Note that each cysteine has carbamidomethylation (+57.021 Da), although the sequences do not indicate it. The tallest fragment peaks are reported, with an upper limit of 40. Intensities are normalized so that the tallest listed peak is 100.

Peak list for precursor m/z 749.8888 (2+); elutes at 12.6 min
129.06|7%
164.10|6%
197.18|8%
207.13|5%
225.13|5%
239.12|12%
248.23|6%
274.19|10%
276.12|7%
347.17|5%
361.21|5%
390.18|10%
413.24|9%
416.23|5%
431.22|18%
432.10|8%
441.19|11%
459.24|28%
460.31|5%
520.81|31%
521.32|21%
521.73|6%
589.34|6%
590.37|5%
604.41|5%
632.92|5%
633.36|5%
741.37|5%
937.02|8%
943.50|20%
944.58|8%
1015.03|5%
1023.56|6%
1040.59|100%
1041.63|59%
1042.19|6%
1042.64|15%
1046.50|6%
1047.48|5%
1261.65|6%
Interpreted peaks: 274.19 (y2 +VR), 943.50 (y8), 1040.59 (y9 +P), 520.81 (y9 2+), 589.34 (y10 2+ +H), 632.92 (y11 2+ +S), 459.24 (b4), 1023.56 (y9-NH3), 441.19 (b4-H2O), 207.13 (a2), 431.22 (a4), 460.31 (b4 iso1), 944.58 (y8 iso1), 1041.63 (y9 iso1)
Candidate sequences: {"AYSHPPTTLQEVR": "90%"}
Modified residues: none
Formula: C66H103N19O21
Monoisotopic mass: 1497.7576 Da
Precursor error: +3.6 ppm
Matched intensity: 62%
Cleavages seen: 5 of 12
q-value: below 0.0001
Protein: Uridylate kinase (pyrH, A9A2S4)
Protein positions: 88-100

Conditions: Sample species: Nitrosopumilus maritimus SCM1. The sample: strain: SCM1; material: whole cells; medium: trace metal clean medium with 1 mM ammonia. Proteins were subjected to digestion with trypsin. Analysis was carried out on Orbitrap Fusion. MS2 resolution: low (0.5 m/z tolerance).